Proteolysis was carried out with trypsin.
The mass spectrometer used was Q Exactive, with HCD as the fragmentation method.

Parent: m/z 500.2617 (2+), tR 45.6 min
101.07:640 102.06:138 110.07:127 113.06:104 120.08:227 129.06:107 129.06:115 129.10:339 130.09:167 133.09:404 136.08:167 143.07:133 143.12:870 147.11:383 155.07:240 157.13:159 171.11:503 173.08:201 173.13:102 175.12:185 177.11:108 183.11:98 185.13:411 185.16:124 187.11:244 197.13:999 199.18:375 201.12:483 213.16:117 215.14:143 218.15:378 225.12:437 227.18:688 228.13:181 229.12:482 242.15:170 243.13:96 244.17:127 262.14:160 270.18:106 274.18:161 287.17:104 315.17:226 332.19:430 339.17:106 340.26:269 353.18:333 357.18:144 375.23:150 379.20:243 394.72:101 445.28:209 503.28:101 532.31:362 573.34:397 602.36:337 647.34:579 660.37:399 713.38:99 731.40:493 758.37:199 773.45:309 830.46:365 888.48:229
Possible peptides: {"[Gln->pyro-Glu]-QLQDSLNAK": "99%"}
PTMs: cyclisation to pyroglutamate on the N-terminus | Chemical formula: C42H70N12O16 | Matched intensity: 39% | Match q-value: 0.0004 | Observed mass: 998.509 Da
Annotated peaks: y1 +K (147.11), y2 +A (218.15), y3 +N (332.19), y4 +L (445.28), y5 +S (532.31), y6 +D (647.34), y8 +LQ (888.48), b2 +[Gln->pyro-Glu]-QL (225.12), b3 +Q (353.18), y1-H2O (129.10), y1-NH3 (130.09), y2-NH3 (201.12), y3-NH3 (315.17), y7-NH3 (758.37), y7-H2O^2 (379.20), a2 (197.13), LQD internal (357.18), imm. Q (101.07)